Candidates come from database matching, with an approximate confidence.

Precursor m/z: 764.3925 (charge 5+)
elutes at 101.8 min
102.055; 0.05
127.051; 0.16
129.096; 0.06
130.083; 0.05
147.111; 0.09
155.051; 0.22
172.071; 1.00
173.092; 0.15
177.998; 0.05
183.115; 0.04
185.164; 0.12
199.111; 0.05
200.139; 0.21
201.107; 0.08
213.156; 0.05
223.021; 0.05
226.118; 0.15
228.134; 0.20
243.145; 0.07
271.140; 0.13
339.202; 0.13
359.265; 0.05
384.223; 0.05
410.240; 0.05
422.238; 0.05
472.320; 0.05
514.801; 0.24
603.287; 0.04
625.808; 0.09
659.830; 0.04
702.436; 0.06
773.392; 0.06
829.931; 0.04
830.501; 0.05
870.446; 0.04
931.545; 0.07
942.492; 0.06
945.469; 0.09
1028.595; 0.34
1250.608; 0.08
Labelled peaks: 147.111 -> y1, 359.265 -> y3, 702.436 -> y6, 830.501 -> y7, 931.545 -> y8, 1028.595 -> y9, 514.801 -> y9²⁺, 1250.608 -> y10, 625.808 -> y10²⁺, 945.469 -> y17²⁺, 172.071 -> b2, 271.140 -> b3, 384.223 -> b4, 243.145 -> a3, 173.092 -> int(TA), 200.139 -> int(IN-CO), 226.118 -> int(PAG), 228.134 -> int(IN), 339.202 -> int(QLP), 410.240 -> int(QLPA), 102.055 -> Imm-E
First choice: GNVINLSLGFSHPVDHQLPAGITAEC[Cysteinyl]PTQTEIVLK (low, 40%)
Observed mass: 3816.926 Da

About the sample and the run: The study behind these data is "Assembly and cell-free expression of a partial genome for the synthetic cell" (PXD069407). Experimental condition: material: cell-free expression reaction (PURE system); time: 16 h at 37 °C; extract: tryptic digest. The protein sample was treated with trypsin for digestion. Which instrument? Q Exactive.